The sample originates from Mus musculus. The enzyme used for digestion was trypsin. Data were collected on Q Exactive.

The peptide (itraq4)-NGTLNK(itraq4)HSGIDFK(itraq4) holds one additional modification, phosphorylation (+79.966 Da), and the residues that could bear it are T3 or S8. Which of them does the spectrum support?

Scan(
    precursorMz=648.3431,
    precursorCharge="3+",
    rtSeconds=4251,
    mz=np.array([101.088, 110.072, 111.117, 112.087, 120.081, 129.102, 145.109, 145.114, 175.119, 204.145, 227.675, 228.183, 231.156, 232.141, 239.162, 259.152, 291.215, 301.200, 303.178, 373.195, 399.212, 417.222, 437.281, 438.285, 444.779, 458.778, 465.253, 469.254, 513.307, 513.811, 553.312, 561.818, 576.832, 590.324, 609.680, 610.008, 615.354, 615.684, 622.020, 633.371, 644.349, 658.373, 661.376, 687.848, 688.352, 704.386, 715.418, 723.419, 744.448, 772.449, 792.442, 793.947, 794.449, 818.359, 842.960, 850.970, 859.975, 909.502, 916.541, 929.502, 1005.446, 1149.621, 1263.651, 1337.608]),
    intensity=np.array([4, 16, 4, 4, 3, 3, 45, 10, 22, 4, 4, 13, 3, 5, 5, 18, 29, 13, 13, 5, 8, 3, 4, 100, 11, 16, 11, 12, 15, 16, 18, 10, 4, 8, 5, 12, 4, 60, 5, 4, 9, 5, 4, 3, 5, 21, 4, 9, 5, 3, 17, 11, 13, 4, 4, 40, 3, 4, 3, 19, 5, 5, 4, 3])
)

The modification resides on S8; written in full, (itraq4)-NGTLNK(itraq4)HS(ph)GIDFK(itraq4). Placement on S8 fits b3 at 417.222, b6^2 at 458.778 and b5 at 644.349; placement on T3 does not.

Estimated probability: 0.99
Fragment assignments: 110.072 H immonium, 120.081 F immonium, 145.109 tag ion, 231.156 a1, 259.152 b1, 291.215 y1, 399.212 b3-H2O, 417.222 b3, 438.285 y2, 458.778 b6^2, 465.253 y7-H3PO4^2, 553.312 y3, 561.818 b8-H3PO4^2, 590.324 b9-H3PO4^2, 615.684 p-H3PO4^3, 644.349 b5, 658.373 y9-H3PO4^2, 704.386 b11-H3PO4^2, 723.419 y5, 792.442 y6-H3PO4, 793.947 y12-H3PO4^2, 794.449 y12-H3PO4^2 iso1, 916.541 b6, 929.502 y7-H3PO4